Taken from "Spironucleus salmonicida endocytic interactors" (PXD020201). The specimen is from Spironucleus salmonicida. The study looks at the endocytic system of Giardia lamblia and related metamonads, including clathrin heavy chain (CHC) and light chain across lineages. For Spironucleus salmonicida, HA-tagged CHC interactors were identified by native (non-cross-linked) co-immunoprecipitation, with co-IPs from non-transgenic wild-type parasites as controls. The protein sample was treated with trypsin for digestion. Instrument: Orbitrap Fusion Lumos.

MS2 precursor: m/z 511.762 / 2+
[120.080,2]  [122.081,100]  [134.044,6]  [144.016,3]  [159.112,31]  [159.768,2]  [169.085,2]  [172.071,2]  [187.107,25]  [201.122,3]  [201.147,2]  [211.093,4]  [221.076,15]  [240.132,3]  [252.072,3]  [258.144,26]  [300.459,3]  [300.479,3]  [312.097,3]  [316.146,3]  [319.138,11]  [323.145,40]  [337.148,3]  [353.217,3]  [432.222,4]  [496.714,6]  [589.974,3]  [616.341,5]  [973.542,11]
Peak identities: 134.044: y1 +D | 221.076: y2 +S | 187.107: b2 +SV | 258.144: b3 +A | 316.146: y3-H2O | 240.132: b3-H2O | 353.217: b4-H2O | 159.112: a2 | 319.138: int(FGN) | 432.222: int(LFGN) | 120.080: imm(F)
Peptide: SVALFGNLSD [0.90]
Elemental formula: C45H71N11O16
Protein's organism: Spironucleus salmonicida